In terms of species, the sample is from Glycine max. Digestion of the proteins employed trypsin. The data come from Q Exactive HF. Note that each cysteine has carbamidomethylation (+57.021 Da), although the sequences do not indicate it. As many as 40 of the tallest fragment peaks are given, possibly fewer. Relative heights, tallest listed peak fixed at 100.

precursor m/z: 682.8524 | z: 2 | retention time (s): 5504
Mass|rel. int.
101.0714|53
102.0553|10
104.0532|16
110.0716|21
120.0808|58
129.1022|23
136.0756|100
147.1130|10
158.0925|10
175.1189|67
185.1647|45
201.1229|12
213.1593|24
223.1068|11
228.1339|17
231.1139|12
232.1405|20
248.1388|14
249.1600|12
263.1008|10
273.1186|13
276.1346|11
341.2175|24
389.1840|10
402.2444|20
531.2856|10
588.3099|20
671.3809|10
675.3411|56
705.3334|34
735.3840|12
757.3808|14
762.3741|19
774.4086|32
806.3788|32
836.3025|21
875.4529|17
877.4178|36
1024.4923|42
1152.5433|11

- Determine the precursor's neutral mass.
  By the relation M = (m/z − 1.00728) × 2, M is 1363.690 Da.

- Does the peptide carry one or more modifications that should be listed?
  No modifications to list.

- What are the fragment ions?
  y1 +R 175.1189 | y3 +NI 402.2444 | y6 +GMD 705.3334 | y7 +T 806.3788 | y8 +A 877.4178 | y9 +F 1024.4923 | y10 +Q 1152.5433 | b2 +LV 213.1593 | b3 +Q 341.2175 | y1-NH3 158.0925 | a2 185.1647 | int(VQ) 228.1339 | int(QF-CO) 248.1388 | int(QF) 276.1346 | Imm-Q 101.0714 | Imm-M 104.0532 | Imm-F 120.0808

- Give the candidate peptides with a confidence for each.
  LVQFATGMDNIR [0.99]